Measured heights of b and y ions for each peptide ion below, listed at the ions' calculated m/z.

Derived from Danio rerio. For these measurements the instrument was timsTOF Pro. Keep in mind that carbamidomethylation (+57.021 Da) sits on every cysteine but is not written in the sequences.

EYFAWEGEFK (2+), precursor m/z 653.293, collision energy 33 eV
1013.473,48.10% "y8"
866.404,54.44% "y7"
795.367,78.47% "y6"
609.288,74.71% "y5"
511.219,54.44% "b4"
480.245,77.20% "y4"
440.182,46.83% "b3"
423.224,100.00% "y3"
294.181,67.09% "y2"
293.113,98.73% "b2"

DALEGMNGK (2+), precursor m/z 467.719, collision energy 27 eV
819.403,5.10% "y8"
748.366,41.97% "y7"
635.282,100.00% "y6"
617.260,18.04% "b6"
506.239,53.71% "y5"
486.219,19.21% "b5"
449.218,23.54% "y4"
429.198,16.86% "b4"
318.177,22.74% "y3"
300.155,28.25% "b3"
204.134,16.86% "y2"

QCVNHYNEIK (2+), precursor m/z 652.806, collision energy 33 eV
1176.547,47.00% "y9"
1158.500,27.71% "b9"
1045.416,78.32% "b8"
1016.516,25.29% "y8"
917.448,37.35% "y7"
803.405,39.77% "y6"
802.330,53.03% "b6"
666.346,67.48% "y5"
639.267,40.97% "b5"
503.282,84.33% "y4"
502.208,26.51% "b4"
389.239,86.77% "y3"
388.165,28.91% "b3"
289.096,43.38% "b2"
260.197,100.00% "y2"

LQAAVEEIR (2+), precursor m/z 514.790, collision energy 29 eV
915.489,24.90% "y8"
787.431,99.22% "y7"
716.394,58.64% "y6"
645.357,31.03% "y5"
546.288,100.00% "y4"
483.293,12.65% "b5"
417.246,57.86% "y3"
384.224,22.22% "b4"
313.187,31.03% "b3"
288.203,41.77% "y2"
242.150,17.63% "b2"

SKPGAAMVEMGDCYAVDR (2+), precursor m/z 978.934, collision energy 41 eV
1086.434,100.00% "y9"
1059.496,20.84% "b11"
1002.475,85.40% "b10"
955.394,37.50% "y8"
898.372,93.75% "y7"
783.345,81.25% "y6"
742.392,60.40% "b8"
643.323,20.84% "b7"
623.315,27.08% "y5"
512.283,95.85% "b6"
460.251,41.67% "y4"
389.214,20.84% "y3"
313.187,29.17% "b3"
290.146,64.60% "y2"

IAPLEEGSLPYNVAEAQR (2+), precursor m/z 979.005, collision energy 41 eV
1675.829,13.75% "y15"
1562.745,19.37% "y14"
1454.753,5.62% "b14"
1433.702,6.87% "y13"
1304.659,36.25% "y12"
1284.647,12.50% "b12"
1247.638,13.75% "y11"
1170.604,13.75% "b11"
1160.606,13.12% "y10"
1047.522,100.00% "y9"
1007.541,6.25% "b10"
950.469,35.62% "y8"
910.488,53.76% "b9"
797.404,35.01% "b8"
787.406,21.25% "y7"
710.372,18.75% "b7"
673.363,26.88% "y6"
653.350,51.86% "b6"
574.294,35.62% "y5"
524.308,66.89% "b5"
503.257,73.73% "y4"
395.265,23.75% "b4"
374.215,29.37% "y3"
303.178,14.38% "y2"
282.181,25.63% "b3"

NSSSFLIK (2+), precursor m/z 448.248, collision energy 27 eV
781.445,17.05% "y7"
694.413,60.45% "y6"
607.381,33.33% "y5"
520.349,64.36% "y4"
373.281,100.00% "y3"
289.114,20.15% "b3"
260.197,72.85% "y2"
202.082,22.49% "b2"